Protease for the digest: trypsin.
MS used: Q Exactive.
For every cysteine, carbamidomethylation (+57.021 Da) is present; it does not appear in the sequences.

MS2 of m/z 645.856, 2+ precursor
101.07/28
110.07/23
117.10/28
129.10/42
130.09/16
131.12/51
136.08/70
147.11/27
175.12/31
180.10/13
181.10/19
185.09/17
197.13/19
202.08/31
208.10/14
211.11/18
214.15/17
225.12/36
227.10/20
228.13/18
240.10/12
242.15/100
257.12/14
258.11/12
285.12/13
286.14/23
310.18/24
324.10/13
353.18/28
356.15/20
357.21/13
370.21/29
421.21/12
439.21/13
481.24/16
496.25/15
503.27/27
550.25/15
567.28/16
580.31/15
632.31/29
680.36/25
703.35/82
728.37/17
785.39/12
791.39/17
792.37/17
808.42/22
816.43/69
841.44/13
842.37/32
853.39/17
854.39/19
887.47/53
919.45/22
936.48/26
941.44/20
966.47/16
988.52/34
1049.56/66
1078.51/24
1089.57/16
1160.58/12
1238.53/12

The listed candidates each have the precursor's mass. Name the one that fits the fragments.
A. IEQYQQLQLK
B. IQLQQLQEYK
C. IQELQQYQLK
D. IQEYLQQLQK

Answer: B

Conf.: 99%
Annotation: 147.11 -> y1; 310.18 -> y2; 567.28 -> y4; 680.36 -> y5; 808.42 -> y6; 936.48 -> y7; 1049.56 -> y8; 242.15 -> b2; 129.10 -> y1-H2O; 130.09 -> y1-NH3; 421.21 -> y3-H2O; 550.25 -> y4-NH3; 791.39 -> y6-NH3; 919.45 -> y7-NH3; 580.31 -> y9-H2O^2+; 225.12 -> b2-NH3; 214.15 -> a2; 370.21 -> int. QLQ; 101.07 -> immonium Q; 136.08 -> immonium Y